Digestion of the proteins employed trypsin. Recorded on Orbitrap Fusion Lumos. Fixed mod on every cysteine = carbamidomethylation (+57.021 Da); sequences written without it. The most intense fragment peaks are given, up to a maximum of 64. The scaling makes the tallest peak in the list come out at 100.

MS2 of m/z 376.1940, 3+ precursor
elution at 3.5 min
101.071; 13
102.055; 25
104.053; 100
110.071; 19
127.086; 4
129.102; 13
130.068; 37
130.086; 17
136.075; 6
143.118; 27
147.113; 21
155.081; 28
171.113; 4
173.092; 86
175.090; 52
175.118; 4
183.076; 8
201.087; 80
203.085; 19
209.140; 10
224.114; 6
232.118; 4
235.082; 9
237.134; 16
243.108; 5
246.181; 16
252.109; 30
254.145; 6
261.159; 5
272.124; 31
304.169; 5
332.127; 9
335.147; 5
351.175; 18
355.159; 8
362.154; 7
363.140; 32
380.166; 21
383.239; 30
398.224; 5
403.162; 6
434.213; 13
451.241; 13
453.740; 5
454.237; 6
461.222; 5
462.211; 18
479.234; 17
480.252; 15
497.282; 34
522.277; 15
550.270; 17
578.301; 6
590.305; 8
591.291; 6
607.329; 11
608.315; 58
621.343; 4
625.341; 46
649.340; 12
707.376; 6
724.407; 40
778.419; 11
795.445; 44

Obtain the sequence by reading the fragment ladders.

Charge 3+ and m/z 376.1940 put the neutral mass of the precursor at 1125.560 Da.

From the C-terminus, the y series, with water plus one proton (19.018) as its origin:
y1 147.113: +128.095 = K
y2 246.181: +99.068 = V
y3 383.239: +137.058 = H
y4 497.282: +114.043 = N
y5 625.341: +128.059 = Q
y6 724.407: +99.066 = V
y7 795.445: +71.038 = A
The whole peptide (MH+) lies 331.12 above the last y ion, matching unidentified residues

Here is the b series, read from the N-terminus and starting from a proton (1.007):
b2 203.085: +202.078 = a gap that fits A + M, or D + S, or T + T (order open)
b3 332.127: +129.042 = E
b4 403.162: +71.035 = A

Combined: {202.078}EAVQNHVK. These steps give only the mass of each gap.

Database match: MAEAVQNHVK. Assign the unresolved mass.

202.078 Da is MA, whose residues add up to 202.078.
Total: 1125.560 Da calculated, 1125.560 Da from the precursor.

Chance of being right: 0.99
Assignments: 101.071 = Q immonium, 102.055 = E immonium, 104.053 = M immonium, 110.071 = H immonium, 129.102 = y1-H2O, 130.086 = y1-NH3, 143.118 = int(AV-CO), 147.113 = y1, 171.113 = int(AV), 173.092 = int(AE-CO), 175.090 = a2, 183.076 = int(AE-H2O), 201.087 = int(AE), 203.085 = b2, 209.140 = int(HV-CO), 224.114 = int(NH-CO), 237.134 = int(HV), 243.108 = int(QN), 246.181 = y2, 252.109 = int(NH), 272.124 = int(AEA), 332.127 = b3, 351.175 = int(NHV), 380.166 = int(QNH), 383.239 = y3, 398.224 = y7^2, 403.162 = b4, 453.740 = y8-H2O^2, 454.237 = y8-NH3^2, 479.234 = int(VQNH), 480.252 = y4-NH3, 497.282 = y4, 608.315 = y5-NH3, 625.341 = y5, 707.376 = y6-NH3, 724.407 = y6, 778.419 = y7-NH3, 795.445 = y7